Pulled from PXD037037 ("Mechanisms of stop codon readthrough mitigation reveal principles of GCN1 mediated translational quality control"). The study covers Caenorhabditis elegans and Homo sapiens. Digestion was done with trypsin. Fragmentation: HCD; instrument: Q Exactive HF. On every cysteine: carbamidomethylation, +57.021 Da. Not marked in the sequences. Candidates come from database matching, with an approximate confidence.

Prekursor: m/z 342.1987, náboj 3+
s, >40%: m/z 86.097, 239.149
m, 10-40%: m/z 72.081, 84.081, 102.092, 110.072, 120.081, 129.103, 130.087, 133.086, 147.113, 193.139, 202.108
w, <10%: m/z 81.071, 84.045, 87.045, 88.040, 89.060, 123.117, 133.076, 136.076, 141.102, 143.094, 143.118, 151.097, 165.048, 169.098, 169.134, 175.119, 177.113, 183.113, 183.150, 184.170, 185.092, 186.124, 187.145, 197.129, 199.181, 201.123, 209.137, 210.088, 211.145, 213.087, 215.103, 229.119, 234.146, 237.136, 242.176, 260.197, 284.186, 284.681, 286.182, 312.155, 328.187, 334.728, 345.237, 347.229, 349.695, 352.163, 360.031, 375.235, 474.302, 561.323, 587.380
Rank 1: LSYGRTLSK
Confidence: uncertain
Could also be: none close
Marked peaks: 147.11: y1, 234.15: y2, 347.23: y3, 201.12: b2, 129.10: y1-H2O, 130.09: y1-NH3, 183.11: b2-H2O, 84.08: imm. K-NH3, 86.10: imm. L/I, 136.08: imm. Y